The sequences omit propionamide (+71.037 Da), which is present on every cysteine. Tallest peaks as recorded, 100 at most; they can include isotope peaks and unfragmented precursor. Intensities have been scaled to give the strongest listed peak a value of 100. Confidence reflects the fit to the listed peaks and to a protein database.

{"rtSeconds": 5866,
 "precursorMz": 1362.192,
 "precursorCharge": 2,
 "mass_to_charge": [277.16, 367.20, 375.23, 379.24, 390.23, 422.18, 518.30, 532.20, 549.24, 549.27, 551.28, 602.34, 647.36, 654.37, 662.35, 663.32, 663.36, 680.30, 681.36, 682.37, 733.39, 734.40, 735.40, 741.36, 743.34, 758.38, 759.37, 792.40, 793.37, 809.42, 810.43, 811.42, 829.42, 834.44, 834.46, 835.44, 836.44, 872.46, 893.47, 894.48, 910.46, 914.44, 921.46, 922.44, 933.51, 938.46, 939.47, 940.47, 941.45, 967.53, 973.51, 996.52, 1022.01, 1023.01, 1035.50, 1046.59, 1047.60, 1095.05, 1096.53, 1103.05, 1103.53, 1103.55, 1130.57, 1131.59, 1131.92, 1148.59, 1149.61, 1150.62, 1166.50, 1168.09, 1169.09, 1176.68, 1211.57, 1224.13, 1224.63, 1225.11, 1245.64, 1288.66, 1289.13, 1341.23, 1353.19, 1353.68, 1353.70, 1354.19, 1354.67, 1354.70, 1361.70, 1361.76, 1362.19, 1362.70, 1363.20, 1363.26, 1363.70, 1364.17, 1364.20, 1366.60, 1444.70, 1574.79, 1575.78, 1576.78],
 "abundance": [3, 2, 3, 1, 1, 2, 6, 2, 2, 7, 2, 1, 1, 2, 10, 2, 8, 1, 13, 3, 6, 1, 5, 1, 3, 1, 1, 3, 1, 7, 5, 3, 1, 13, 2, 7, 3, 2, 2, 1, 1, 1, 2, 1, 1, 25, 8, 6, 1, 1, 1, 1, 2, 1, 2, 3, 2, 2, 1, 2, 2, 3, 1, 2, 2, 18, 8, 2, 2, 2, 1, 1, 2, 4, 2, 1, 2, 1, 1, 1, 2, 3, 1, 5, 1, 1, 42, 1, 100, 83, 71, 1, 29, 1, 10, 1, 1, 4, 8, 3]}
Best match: YLLQYQEPIPCEQ(+0.98)LVTALCDIK
Match confidence: highly likely
PTMs: deamidation on Q13; Elemental formula: C123H195N27O38S2; Theoretical neutral mass: 2722.3598 Da; Intensity explained: 74%; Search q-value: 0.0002; Source protein: Proteasome subunit alpha type-4 (PSMA4, P25789)
Interpreted peaks:
  277.16 b2
  375.23 y3
  390.23 b3
  518.30 b4
  549.27 y4
  662.35 y5
  681.36 b5
  682.37 b5 iso1
  733.39 y6
  734.40 y6 iso1
  792.40 b6-NH3
  809.42 b6
  810.43 b6 iso1
  834.44 y7
  835.44 y7 iso1
  836.44 y7 iso2
  893.47 y15(2+)
  910.46 a7
  933.51 y8
  938.46 b7
  939.47 b7 iso1
  940.47 b7 iso2
  1022.01 y17(2+)
  1035.50 b8
  1046.59 y9
  1103.53 y18(2+)
  1130.57 b9-H2O
  1131.59 b9-NH3
  1148.59 b9
  1224.13 y20(2+)
  1224.63 y20(2+) iso1
  1245.64 b10
  1353.19 parent-H2O(2+)
  1353.70 parent-H2O(2+) iso1
  1362.19 parent(2+)
  1362.70 parent(2+) iso1
  1363.20 parent(2+) iso2
  1363.70 parent(2+) iso3
  1575.78 y13
  1576.78 y13 iso1

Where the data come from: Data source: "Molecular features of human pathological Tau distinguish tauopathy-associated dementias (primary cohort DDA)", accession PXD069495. Sample organism: Homo sapiens. The sample: material: cerebral cortex; clinical group: Alzheimer disease; extract: sarkosyl-insoluble fraction. Cleavage enzyme: trypsin. The instrument used was timsTOF Pro.